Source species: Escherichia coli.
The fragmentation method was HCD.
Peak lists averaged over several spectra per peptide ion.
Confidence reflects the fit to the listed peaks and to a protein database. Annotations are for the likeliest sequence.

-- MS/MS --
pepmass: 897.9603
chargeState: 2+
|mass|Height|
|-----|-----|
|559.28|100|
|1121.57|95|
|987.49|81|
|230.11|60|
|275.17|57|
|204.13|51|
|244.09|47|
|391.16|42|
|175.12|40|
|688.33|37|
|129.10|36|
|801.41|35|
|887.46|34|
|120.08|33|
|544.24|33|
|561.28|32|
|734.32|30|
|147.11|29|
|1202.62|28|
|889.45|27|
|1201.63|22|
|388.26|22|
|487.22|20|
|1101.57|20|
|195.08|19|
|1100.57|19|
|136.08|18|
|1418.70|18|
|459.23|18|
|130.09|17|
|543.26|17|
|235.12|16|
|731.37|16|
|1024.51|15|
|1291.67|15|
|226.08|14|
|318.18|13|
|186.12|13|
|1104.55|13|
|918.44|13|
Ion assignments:
147.11: y1 +K
204.13: y2 +G
275.17: y3 +A
388.26: y4 +I
731.37: y7 +NND
887.46: y9 +GV
1121.57: y11 +PH
1291.67: y13 +GL
244.09: b2 +QD
391.16: b3 +F
129.10: y1-H2O
130.09: y1-NH3
186.12: y2-H2O
1104.55: y11-NH3
226.08: b2-H2O
487.22: b4-NH3
543.26: b5-H2O
544.24: b5-NH3
889.45: precursor-NH3++
235.12: internal PH
318.18: internal FLG
120.08: imm(F)
Best match: QDFLGLPHGVNNDIAGK, probability 0.99
Elemental formula: C79H123N23O25 | Calculated mass: 1793.9060 Da | Cleavages seen: 10 of 16 | Order taken from the database: Q1-D2, G5-L6, P7-H8, G9-V10, N11-D13